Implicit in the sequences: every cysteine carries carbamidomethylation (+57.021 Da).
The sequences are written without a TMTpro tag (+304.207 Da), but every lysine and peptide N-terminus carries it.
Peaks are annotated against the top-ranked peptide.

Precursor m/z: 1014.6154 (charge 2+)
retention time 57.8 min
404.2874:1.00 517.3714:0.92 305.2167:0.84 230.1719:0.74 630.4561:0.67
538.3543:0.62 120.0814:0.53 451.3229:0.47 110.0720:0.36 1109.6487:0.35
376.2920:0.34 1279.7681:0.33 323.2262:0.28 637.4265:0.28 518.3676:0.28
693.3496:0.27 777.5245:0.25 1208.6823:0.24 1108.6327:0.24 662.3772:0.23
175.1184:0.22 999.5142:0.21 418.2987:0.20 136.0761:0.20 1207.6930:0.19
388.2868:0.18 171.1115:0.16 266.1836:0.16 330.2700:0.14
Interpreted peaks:
- imm(F), 120.0814
- cleaved tag, 305.2167
- a1, 376.2920
- b1, 404.2874
- y1, 451.3229
- b2, 517.3714
- y2, 538.3543
- b3, 630.4561
- y3, 637.4265
- b4, 777.5245
- b7, 1108.6327
- b8, 1207.6930
Hits: {"VLLFTDDVALVSK": 0.99}
Mods: only the fixed ones
Chemical formula: C82[13C]14H160N16[15N]4O26
Theoretical neutral mass: 2027.2164 Da
Precursor mass error: -0.1 ppm
Matched intensity: 58%
Bonds covered: 9 of 12
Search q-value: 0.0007
Protein: Intermembrane lipid transfer protein VPS13C (Vps13c, Q8BX70)
Organism: Mus musculus
Order not shown by the fragments: T5-D7, A9-L10

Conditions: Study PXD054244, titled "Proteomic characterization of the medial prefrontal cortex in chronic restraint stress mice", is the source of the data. Taxon: Mus musculus. Experimental condition: material: medial prefrontal cortex. Enzymatic digestion was performed using trypsin. Measured on Orbitrap Fusion Lumos.